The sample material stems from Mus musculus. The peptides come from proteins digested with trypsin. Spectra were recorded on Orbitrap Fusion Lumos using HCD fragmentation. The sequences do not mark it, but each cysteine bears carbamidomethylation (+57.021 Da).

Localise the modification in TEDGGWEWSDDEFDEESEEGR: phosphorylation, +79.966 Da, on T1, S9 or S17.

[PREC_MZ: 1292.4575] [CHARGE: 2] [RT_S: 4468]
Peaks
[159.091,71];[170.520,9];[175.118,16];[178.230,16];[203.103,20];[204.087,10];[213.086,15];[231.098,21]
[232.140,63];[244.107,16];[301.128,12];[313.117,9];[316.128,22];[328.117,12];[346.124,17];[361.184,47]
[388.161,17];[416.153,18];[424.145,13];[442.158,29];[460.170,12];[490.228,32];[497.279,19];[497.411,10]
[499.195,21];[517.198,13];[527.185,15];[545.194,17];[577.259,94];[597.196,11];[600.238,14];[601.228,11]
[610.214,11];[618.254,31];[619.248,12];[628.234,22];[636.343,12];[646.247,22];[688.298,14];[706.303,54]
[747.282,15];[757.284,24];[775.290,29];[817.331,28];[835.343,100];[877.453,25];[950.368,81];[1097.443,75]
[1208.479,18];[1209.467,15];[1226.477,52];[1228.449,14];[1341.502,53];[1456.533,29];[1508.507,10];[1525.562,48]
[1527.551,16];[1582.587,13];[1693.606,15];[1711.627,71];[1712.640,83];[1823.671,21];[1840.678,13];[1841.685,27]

Localized to S9: TEDGGWEWS(ph)DDEFDEESEEGR. ion(s): b2 at 231.098, b6 at 646.247 and b7 at 775.290 | fits: S9 | does not fit: T1. y5 at 577.259, y7 at 835.343 and y8 at 950.368 can be explained by S9 but not by S17.

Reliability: very strong
Fragment assignments: imm W (159.091) | y1 (175.118) | a2 (203.103) | b2-H2O (213.086) | b2 (231.098) | y2 (232.140) | internal GW (244.107) | internal GGW (301.128) | internal WE (316.128) | b3-H2O (328.117) | b3 (346.124) | y3 (361.184) | internal DGGW (416.153) | b5-H2O (442.158) | b5 (460.170) | y4 (490.228) | y5 (577.259) | a6 (618.254) | b6-H2O (628.234) | b6 (646.247) | y6-H2O (688.298) | y6 (706.303) | b7-H2O (757.284) | b7 (775.290) | y7-H2O (817.331) | y7 (835.343) | y8 (950.368) | y9 (1097.443) | y10-H2O (1208.479) | y10-NH3 (1209.467) | y10 (1226.477) | y11 (1341.502) | y12 (1456.533) | y13-H3PO4 (1525.562) | y14-H3PO4 (1711.627) | y14-H3PO4 isotope (1712.640) | y15-H3PO4 (1840.678) | y15-H3PO4 isotope (1841.685)